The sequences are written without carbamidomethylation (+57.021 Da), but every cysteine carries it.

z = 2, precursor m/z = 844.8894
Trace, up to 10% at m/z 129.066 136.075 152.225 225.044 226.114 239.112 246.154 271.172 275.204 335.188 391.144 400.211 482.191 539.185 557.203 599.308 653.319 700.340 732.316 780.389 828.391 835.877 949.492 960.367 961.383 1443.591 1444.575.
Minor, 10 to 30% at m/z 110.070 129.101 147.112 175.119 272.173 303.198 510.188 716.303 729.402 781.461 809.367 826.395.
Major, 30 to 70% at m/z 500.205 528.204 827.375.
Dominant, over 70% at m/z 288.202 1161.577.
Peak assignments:
1161.577	y11
528.204	b5
500.205	a5
110.070	immonium H
129.101	y1-H2O
510.188	b5-H2O
729.402	y7
147.112	y1
303.198	y3
960.367	b9
949.492	y9
1443.591	b14
700.340	y13 2+
835.877	p-H2O 2+
391.144	b4
136.075	immonium Y
Likeliest peptide: SSDTHPDGYPTVEGVK
How sure: 0.99
Elemental formula: C72H109N19O28
Mass error: -2.8 ppm
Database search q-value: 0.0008
Order not fixed by the main ion series: S1-D3, P6-D7, G8-Y9, P10-E13

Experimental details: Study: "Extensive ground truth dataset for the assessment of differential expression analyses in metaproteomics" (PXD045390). The digesting enzyme was trypsin. The spectra come from Orbitrap Exploris 480, and fragmentation was by HCD.